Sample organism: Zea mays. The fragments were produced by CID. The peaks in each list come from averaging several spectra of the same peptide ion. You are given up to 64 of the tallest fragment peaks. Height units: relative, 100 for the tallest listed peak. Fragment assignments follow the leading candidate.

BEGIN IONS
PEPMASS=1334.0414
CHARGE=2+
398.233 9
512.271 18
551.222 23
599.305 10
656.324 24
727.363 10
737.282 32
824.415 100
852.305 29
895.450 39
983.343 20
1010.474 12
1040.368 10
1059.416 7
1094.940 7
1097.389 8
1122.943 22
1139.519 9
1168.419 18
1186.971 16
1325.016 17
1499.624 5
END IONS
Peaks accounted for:
824.415 → y10
895.450 → y11
737.282 → b7
852.305 → b8
656.324 → y8
551.222 → b5
1122.943 → y26^2
983.343 → b9
1168.419 → b12
512.271 → y6
1325.016 → parent-H2O^2
1186.971 → y27^2
1010.474 → y12
599.305 → y7
727.363 → y9
1040.368 → b10
1139.519 → y13
398.233 → y4
1097.389 → b11
1499.624 → y17
Interpretation: MYQGAGEDMGGAGGMDEDAPAGSGGPGPK
ID confidence: high, 99%
Competing matches: none
Chemical formula: C107H163N31O43S3
Stretches of unproven order: M1-Y2, G4-A5, G6-E7, G13-D16, P26-K29